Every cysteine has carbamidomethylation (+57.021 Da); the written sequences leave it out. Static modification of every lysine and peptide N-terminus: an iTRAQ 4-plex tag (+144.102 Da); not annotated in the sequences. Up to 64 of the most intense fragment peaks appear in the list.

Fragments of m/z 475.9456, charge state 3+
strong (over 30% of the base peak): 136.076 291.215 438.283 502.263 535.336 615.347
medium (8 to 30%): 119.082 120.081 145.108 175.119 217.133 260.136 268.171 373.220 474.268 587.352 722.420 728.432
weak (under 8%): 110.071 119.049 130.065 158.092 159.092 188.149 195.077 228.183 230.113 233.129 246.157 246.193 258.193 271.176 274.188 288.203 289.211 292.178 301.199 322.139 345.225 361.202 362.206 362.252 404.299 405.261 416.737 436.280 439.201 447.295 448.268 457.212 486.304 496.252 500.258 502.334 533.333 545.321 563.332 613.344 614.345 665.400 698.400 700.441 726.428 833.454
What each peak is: 291.22 y1+ +K | 438.28 y2+ +F | 535.34 y3+ +P | 268.17 y3++ | 698.40 y4+ +Y | 260.14 b1+ +D | 373.22 b2+ +L | 502.26 b3+ +E | 615.35 b4+ +L | 728.43 b5+ +L | 274.19 y1-NH3+ | 345.23 a2+ | 474.27 a3+ | 587.35 a4+ | 700.44 a5+ | 120.08 Imm-F | 136.08 Imm-Y | 145.11 intact tag
Shortlist:
* DLELLYPFK (0.99)
Chemical formula: C64[13C]6H108N12[15N]2O17
Error: -0.6 ppm
Intensity explained: 75%
From protein: Epoxide hydrolase 1 (Ephx1, Q9D379)
Position in protein: 278-286
Species: Mus musculus
Observed mass: 1424.815 Da
Order not fixed by the main ion series: none

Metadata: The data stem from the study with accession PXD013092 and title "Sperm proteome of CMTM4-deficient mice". Sample from Mus musculus. The sample: material: sperm; itraq mix: Cmtm4 knockout and wild type. Peptides were produced with trypsin as the protease. The mass spectrometer used for acquisition was Q Exactive.